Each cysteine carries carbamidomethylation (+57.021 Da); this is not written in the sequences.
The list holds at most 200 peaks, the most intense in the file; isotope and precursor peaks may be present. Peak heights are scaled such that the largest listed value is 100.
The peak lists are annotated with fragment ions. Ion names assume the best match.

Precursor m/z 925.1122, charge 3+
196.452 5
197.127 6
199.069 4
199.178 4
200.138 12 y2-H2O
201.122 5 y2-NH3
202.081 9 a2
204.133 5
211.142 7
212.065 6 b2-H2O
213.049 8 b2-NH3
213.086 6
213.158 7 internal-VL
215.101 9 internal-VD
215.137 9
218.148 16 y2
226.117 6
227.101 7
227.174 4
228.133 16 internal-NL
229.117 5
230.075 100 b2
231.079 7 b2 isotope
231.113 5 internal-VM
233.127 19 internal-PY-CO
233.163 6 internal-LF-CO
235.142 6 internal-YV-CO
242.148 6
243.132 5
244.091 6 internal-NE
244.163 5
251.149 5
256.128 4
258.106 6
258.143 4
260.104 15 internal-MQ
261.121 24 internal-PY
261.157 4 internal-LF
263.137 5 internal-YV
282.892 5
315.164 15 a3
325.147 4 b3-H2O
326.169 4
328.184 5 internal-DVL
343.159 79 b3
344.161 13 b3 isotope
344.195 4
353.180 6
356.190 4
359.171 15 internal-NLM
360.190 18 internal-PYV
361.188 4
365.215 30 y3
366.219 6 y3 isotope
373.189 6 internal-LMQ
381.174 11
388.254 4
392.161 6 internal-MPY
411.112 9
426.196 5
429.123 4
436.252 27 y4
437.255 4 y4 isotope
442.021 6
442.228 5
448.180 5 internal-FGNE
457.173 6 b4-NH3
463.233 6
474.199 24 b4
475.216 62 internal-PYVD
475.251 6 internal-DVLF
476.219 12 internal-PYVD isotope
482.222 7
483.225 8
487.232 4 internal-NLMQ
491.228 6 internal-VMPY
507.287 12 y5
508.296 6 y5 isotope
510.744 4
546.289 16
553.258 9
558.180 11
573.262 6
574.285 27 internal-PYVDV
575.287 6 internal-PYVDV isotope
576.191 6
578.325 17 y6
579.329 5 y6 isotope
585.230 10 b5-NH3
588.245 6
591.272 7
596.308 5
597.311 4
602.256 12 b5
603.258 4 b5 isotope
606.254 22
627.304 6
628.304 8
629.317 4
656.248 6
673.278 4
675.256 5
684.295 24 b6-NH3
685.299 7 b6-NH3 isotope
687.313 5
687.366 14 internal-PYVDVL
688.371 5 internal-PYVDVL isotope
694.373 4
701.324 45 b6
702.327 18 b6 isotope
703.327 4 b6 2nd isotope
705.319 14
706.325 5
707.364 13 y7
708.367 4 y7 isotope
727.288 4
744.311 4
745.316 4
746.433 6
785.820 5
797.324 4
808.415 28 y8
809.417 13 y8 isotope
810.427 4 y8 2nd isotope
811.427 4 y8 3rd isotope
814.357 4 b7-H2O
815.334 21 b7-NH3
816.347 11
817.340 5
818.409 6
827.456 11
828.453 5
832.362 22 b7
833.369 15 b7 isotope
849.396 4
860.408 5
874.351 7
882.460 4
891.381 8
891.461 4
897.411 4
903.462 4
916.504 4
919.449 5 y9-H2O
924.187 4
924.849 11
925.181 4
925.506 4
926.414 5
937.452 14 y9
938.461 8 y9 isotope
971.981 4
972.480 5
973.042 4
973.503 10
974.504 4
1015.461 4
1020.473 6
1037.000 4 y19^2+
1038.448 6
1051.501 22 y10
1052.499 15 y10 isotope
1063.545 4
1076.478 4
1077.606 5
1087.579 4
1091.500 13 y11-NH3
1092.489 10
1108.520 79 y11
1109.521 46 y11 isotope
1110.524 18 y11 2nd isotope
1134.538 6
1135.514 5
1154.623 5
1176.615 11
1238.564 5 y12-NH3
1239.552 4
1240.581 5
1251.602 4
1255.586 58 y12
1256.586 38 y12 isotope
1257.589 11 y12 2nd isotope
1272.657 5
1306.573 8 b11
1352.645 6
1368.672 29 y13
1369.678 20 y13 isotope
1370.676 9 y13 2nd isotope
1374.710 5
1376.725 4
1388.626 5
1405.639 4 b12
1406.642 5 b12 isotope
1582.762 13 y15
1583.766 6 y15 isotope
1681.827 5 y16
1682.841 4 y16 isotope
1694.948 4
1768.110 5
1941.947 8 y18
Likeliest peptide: DNLMQVMPYVDVLFGNETEAAAFAK
How sure: high
Also possible: n/a
Modified residues: none
Chemical formula: C124H189N29O39S2
Error: +0.3 ppm
Bonds covered: 21 of 24
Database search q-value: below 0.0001
Protein's organism: Sparus aurata
Order not fixed by the main ion series: D1-N2, P8-Y9, A24-K25

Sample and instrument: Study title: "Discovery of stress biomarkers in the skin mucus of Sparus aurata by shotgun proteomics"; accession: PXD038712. Origin (species): Sparus aurata. Experimental condition: material: skin mucus; treatment: hypoxia. Proteolysis was carried out with trypsin. Recorded on Q Exactive.